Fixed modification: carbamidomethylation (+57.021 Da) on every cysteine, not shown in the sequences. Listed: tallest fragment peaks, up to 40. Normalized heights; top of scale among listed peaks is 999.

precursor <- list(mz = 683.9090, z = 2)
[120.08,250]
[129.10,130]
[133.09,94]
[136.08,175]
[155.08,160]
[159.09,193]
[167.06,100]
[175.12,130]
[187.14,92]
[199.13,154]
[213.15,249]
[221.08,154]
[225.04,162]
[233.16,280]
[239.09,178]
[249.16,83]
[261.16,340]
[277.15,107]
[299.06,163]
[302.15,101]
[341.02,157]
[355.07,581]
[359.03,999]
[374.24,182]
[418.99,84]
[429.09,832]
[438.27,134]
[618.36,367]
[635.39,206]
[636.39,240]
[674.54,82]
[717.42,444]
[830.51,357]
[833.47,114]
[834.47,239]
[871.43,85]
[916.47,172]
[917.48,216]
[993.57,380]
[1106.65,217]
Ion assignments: 175.12 y1; 618.36 y6; 717.42 y7; 830.51 y8; 993.57 y9; 1106.65 y10; 261.16 b2; 374.24 b3; 233.16 a2; 120.08 immonium F; 136.08 immonium Y
Best hit: LFLYIVGSVLSR
Probability correct: 99%
Chemical formula: C66H107N15O16 | Error: +1.0 ppm | Share of listed intensity explained: 33% | Source protein: Probable ubiquitin carboxyl-terminal hydrolase FAF (faf, P55824) | Residues: 1276-1287 | Species: Drosophila melanogaster | Precursor neutral mass: 1365.803 Da

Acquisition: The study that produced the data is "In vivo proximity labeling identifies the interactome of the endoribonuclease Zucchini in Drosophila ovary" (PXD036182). Organism: Drosophila melanogaster. Sample conditions: material: ovary; extract: streptavidin-enriched biotinylated peptides. Proteolytic enzyme: trypsin. Instrument: Orbitrap Eclipse (fragmentation by HCD).